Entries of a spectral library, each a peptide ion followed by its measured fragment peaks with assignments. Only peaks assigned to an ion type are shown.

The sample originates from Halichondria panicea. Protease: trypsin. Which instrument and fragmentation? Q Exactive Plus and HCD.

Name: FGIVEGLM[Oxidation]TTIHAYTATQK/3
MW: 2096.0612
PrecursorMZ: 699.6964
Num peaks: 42
101.071 93 imm(Q)
102.055 99 imm(E)
110.072 134 imm(H)
120.081 999 imm(F)
129.102 302 y1-H2O
130.086 144 y1-NH3
136.076 306 imm(Y)
143.118 140 int. GI-CO
147.113 251 y1
171.113 119 int. GI
177.102 70 a2
185.165 261 int. IV-CO
187.144 74 int. TI-CO
197.129 113 int. TI-H2O
201.124 164 int. VE-CO
205.097 378 b2
213.160 105 int. IV
215.139 186 int. TI
229.118 141 int. VE
230.114 61 int. TQ
257.160 70 y2-H2O
258.144 139 y2-NH3
270.181 62 int. GIV
275.171 76 y2
286.140 110 int. VEG
318.181 451 b3
376.221 131 y3
389.254 82 a4
417.249 64 b4
548.308 121 y5
691.342 74 y12^2
744.390 102 y14-CH4SO^2
776.400 132 y14^2
782.403 174 y7
831.909 60 y15-H2O^2
840.921 110 y15^2
841.423 126 y15^2+i
890.446 104 y16^2
919.462 350 y8
1032.544 121 y9
1133.590 109 y10
1234.639 156 y11
Conf.: 99%